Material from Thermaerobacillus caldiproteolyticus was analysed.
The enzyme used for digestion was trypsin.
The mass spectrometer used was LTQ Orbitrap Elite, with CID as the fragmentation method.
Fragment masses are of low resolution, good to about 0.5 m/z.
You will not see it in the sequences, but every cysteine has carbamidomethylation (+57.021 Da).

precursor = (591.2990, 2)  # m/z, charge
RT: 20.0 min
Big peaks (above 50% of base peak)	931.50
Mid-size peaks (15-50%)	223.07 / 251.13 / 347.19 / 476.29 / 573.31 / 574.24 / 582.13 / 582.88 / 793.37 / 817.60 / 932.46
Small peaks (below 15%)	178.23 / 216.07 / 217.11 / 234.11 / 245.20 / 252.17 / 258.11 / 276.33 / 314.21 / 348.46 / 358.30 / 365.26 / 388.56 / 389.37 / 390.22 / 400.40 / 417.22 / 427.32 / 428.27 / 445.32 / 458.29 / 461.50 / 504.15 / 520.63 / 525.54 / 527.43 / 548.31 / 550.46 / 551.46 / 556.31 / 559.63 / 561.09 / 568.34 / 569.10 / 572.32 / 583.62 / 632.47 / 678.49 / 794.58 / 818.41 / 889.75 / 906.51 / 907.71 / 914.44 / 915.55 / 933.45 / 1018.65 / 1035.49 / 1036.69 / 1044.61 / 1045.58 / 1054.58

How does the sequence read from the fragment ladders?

Precursor m/z = 591.2990, charge = 2+, neutral mass = 1180.583 Da.

y ladder, read from the C-terminal end, beginning with water plus a proton (19.018):
y2 276.33: +257.31 = a gap consistent with A + W, or C(+57.02) + P, or E + K/Q, or R + T
y3 389.37: +113.04 = L/I
y5 632.47: +243.10 = a gap consistent with D + K/Q, or E + N, or G + W, or R + S
y7 817.60: +185.13 = a gap consistent with A + N, or G + K/Q
y8 931.50: +113.90 = N
y9 1044.61: +113.11 = L/I
From the final y ion to the whole peptide (MH+): 136.98 = H

b ions: N-terminus first, starting mass one proton (1.007):
b2 251.13: +250.12 = a gap consistent with H + L/I, or S + Y
b3 365.26: +114.13 = N
b5 550.46: +185.20 = a gap consistent with A + N, or G + K/Q
b6 678.49: +128.03 = K/Q
b7 793.37: +114.88 = D
b8 906.51: +113.14 = L/I
b9 1035.49: +128.98 = E
What remains between the final b ion and the whole peptide (MH+, less water)? 128.09 = K/Q

From these steps alone: HLN(185.20 Da)(K/Q)DLE(K/Q). L = Leu or Ile.

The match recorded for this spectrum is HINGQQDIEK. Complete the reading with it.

185.20 = GQ (calculated 185.080)
Whole peptide: calculated 1180.584 Da, measured 1180.583.

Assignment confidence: 99%
Identified fragments: 276.33 (y2 +EK) | 389.37 (y3 +I) | 632.47 (y5 +QD) | 817.60 (y7 +GQ) | 931.50 (y8 +N) | 1044.61 (y9 +I) | 251.13 (b2 +HI) | 365.26 (b3 +N) | 550.46 (b5 +GQ) | 678.49 (b6 +Q) | 793.37 (b7 +D) | 906.51 (b8 +I) | 1035.49 (b9 +E) | 258.11 (y2-H2O) | 914.44 (y8-NH3) | 347.19 (b3-H2O) | 223.07 (a2) | 582.13 (precursor-H2O++) | 390.22 (y3 isotope) | 818.41 (y7 isotope) | 907.71 (b8 isotope) | 915.55 (y8-NH3 isotope) | 932.46 (y8 isotope) | 1036.69 (b9 isotope) | 1045.58 (y9 isotope)